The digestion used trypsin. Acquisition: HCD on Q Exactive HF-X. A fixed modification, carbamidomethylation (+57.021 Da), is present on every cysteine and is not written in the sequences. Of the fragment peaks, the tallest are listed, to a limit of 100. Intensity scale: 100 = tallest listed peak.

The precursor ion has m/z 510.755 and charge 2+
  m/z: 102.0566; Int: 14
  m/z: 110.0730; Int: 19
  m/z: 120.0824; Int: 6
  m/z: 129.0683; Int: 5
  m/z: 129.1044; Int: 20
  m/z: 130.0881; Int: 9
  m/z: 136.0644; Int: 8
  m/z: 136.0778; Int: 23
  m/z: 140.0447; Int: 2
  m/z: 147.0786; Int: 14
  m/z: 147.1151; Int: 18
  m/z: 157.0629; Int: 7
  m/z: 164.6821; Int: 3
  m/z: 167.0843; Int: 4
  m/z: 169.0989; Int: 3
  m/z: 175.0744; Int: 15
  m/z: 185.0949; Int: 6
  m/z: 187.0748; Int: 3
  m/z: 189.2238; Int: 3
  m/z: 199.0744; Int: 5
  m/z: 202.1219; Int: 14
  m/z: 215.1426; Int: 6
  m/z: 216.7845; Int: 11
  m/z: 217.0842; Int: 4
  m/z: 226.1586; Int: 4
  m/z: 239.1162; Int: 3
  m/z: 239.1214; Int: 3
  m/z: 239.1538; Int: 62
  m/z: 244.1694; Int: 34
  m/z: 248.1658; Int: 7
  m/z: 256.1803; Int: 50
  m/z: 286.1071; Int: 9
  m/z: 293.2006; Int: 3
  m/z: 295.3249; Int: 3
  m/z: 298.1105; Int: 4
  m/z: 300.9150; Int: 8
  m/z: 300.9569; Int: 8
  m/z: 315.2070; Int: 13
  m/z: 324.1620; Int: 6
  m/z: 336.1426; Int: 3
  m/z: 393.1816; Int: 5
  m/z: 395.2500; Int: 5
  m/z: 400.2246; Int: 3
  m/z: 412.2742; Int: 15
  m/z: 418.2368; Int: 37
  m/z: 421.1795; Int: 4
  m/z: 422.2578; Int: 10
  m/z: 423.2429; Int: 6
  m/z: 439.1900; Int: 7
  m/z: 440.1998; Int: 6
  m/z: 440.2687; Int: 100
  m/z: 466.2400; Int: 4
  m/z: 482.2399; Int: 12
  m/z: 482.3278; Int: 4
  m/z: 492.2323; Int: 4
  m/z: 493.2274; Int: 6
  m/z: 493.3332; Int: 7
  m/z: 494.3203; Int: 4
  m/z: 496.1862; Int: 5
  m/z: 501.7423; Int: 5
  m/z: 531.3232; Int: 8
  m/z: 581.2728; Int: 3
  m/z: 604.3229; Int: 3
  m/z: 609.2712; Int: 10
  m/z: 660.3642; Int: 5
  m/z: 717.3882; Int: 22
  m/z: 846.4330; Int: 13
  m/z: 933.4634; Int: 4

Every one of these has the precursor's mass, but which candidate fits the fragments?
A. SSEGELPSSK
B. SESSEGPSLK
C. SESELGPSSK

(A)

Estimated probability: 99%
Matched peaks:
mz,ion
102.0566,imm(E)
129.1044,y1-H2O
130.0881,y1-NH3
147.0786,a2
147.1151,y1
157.0629,b2-H2O
175.0744,b2
286.1071,b3-H2O
400.2246,y4-H2O
418.2368,y4
501.7423,parent-H2O^2
531.3232,y5
660.3642,y6
717.3882,y7
846.4330,y8
933.4634,y9